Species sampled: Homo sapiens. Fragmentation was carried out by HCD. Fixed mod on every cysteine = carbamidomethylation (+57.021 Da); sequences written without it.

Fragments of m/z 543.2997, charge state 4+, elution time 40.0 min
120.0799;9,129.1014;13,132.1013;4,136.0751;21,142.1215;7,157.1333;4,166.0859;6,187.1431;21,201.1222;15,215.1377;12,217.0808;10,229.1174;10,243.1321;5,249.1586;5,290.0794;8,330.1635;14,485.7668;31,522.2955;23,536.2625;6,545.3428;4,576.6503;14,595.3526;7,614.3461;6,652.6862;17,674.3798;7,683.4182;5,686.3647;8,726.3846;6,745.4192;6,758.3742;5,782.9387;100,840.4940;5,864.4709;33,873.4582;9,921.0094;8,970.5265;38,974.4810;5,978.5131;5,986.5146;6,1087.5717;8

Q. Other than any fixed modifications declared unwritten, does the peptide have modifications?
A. Nope.

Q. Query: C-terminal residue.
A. Arginine (R).

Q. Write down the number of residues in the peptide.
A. It has 19 residues.

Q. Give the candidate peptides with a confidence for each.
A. LTDLYPERVIPGAAEKIER (99%)

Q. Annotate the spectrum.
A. 136.08 = imm(Y), 187.14 = a2+, 201.12 = internal DL-CO, 215.14 = b2+, 217.08 = internal TD, 229.12 = internal DL, 243.13 = internal IE, 330.16 = b3+, 485.77 = y9++, 522.30 = y14+++, 545.34 = y4+, 576.65 = y15+++, 595.35 = internal PERVI, 614.35 = y16+++, 652.69 = y17+++, 674.38 = y5+, 686.36 = y18+++, 745.42 = y6+, 782.94 = y14++, 864.47 = y15++, 921.01 = y16++, 970.53 = y9+, 1087.57 = b9+

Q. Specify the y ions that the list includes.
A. y4, y5, y6, y9, y14, y15, y16, y17 and y18.

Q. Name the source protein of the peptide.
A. Septin-2 (SEPTIN2, Q15019), residues 59 to 77.

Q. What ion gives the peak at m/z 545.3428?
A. The m/z 545.3428 peak is y4+, meaning the last 4 residues (KIER), charge 1+.